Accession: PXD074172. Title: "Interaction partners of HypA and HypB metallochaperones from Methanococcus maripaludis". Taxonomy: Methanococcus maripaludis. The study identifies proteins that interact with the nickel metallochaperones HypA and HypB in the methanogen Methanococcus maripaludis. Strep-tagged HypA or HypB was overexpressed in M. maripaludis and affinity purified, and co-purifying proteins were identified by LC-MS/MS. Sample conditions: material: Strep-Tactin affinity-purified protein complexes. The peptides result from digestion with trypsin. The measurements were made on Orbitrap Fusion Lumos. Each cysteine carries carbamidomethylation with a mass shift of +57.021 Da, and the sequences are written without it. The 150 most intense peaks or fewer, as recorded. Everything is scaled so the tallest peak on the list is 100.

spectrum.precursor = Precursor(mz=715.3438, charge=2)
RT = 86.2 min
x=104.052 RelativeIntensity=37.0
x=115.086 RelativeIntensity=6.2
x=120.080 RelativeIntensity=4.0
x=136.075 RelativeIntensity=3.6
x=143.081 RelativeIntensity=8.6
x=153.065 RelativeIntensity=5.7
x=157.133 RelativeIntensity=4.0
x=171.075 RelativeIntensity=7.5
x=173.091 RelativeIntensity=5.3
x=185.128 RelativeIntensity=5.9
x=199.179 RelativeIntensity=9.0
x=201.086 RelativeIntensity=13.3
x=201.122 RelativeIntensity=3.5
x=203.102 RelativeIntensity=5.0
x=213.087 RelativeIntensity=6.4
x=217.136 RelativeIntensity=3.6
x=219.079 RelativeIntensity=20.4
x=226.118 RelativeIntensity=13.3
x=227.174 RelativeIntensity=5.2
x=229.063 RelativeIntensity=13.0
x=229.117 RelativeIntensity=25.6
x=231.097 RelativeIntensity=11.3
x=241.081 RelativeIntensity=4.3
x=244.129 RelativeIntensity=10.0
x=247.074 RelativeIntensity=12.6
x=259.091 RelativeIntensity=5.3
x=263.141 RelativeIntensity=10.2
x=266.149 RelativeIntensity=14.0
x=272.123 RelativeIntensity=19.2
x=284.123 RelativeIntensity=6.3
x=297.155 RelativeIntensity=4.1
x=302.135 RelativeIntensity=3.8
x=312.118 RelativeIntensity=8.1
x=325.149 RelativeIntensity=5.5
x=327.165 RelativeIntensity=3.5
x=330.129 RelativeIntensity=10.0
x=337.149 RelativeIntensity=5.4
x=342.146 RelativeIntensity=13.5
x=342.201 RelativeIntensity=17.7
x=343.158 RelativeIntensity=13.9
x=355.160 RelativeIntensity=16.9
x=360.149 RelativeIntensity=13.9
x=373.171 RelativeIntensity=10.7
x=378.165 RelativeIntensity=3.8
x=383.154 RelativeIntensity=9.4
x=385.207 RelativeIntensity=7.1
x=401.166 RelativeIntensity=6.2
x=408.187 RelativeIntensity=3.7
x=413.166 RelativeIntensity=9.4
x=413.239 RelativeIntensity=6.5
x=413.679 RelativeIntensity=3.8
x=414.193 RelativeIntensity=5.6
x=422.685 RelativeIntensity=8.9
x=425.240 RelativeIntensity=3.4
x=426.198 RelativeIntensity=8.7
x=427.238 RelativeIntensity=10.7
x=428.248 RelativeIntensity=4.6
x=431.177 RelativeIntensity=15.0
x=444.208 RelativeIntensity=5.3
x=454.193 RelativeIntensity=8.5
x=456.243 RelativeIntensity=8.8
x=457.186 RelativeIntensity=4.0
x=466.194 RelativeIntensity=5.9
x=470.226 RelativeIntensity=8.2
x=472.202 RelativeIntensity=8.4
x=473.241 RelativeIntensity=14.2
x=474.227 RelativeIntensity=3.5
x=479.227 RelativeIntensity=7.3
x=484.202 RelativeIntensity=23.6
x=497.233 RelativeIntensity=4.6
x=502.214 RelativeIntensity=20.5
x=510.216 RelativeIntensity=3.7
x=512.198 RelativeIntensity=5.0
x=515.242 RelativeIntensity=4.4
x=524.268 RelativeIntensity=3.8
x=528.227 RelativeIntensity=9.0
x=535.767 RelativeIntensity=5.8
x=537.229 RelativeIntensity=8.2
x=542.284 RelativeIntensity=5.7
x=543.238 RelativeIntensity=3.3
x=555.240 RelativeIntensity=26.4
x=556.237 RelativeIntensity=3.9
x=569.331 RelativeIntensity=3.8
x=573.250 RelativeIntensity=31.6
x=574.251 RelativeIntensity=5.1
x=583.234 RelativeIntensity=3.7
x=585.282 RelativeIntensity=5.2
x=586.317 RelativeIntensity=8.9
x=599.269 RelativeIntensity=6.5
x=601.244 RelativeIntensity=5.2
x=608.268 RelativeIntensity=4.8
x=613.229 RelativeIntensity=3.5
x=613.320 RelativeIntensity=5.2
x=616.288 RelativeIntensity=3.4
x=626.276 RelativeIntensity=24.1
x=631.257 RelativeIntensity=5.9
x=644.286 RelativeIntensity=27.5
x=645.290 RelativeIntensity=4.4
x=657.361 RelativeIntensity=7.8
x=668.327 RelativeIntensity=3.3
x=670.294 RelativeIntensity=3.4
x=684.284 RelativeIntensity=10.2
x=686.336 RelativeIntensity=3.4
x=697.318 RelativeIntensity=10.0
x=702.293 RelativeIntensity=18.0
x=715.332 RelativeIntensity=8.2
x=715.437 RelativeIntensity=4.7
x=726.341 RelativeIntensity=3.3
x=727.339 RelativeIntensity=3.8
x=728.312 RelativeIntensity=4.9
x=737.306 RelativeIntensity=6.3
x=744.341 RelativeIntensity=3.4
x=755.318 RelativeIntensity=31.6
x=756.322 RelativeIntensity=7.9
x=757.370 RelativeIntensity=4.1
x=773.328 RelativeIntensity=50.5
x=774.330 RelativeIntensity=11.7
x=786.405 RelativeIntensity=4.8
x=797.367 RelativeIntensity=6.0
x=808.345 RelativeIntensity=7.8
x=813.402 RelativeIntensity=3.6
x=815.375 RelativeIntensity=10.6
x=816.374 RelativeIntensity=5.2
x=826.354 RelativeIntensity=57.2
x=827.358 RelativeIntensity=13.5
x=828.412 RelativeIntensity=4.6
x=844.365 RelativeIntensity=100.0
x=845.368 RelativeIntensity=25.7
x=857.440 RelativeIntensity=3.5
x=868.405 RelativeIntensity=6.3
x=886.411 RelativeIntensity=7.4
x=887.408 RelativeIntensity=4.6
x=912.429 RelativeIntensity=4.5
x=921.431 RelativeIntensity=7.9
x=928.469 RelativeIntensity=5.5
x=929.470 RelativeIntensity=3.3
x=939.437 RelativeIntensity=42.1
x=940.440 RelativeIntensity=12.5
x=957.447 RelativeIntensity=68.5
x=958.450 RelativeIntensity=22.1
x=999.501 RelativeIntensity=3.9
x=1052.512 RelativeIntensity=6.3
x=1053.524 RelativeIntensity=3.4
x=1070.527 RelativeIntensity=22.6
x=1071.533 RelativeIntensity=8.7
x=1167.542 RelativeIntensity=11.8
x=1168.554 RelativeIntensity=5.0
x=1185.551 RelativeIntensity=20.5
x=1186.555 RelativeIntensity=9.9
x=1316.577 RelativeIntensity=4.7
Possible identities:
- AATEEAAEALID(-h2o)ML (90%)
Chemical formula: C61H100N14O23S | Precursor error: -5.3 ppm | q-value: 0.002 | Precursor neutral mass: 1428.673 Da | Order taken from the database: M13-L14
What each peak is: 844.365 (b(9)); 957.447 (b(10)); 826.354 (b(9)-H2O); 773.328 (b(8)); 939.437 (b(10)-H2O); 104.052 (imm. M); 755.318 (b(8)-H2O); 573.250 (b(6)); 644.286 (b(7)); 555.240 (b(6)-H2O); 845.368 (b(9) 13C); 626.276 (b(7)-H2O); 484.202 (b(5)-H2O); 1070.527 (b(11)); 958.450 (b(10) 13C); 502.214 (b(5)); 272.123 (internal EAA); 355.160 (b(4)-H2O); 431.177 (internal ATEE); 473.241 (y(4)); 343.158 (internal AAEA); 342.146 (y(3)-H2O); 827.358 (b(9)-H2O 13C); 201.086 (internal EA); 226.118 (b(3)-H2O); 229.063 (internal D(-h2o)M); 940.440 (b(10)-H2O 13C); 1167.542 (b(12)); 774.330 (b(8) 13C); 231.097 (internal TE); 373.171 (b(4)); 263.141 (y(2)); 244.129 (b(3)); 330.129 (internal EEA); 199.179 (internal LI-CO); 1071.533 (b(11) 13C); 143.081 (b(2)); 312.118 (internal EEA-H2O); 756.322 (b(8)-H2O 13C); 657.361 (y(6)); 385.207 (internal AEAL); 213.087 (internal TE-H2O); 1052.512 (b(11)-H2O); 284.123 (internal ATE-H2O); 115.086 (a(2)); 401.166 (internal EEAA); 185.128 (internal AL); 928.469 (y(9)); 259.091 (internal EE); 173.091 (internal AT); 227.174 (internal LI); 816.374 (a(9)); 574.251 (b(6) 13C); 1168.554 (b(12) 13C); 203.102 (internal TE-CO); 786.405 (y(7)); 645.290 (b(7) 13C); 241.081 (internal EE-H2O); 157.133 (internal AL-CO); 302.135 (internal ATE); 857.440 (y(8)); 1053.524 (b(11)-H2O 13C); 616.288 (a(7)); 929.470 (y(9) 13C)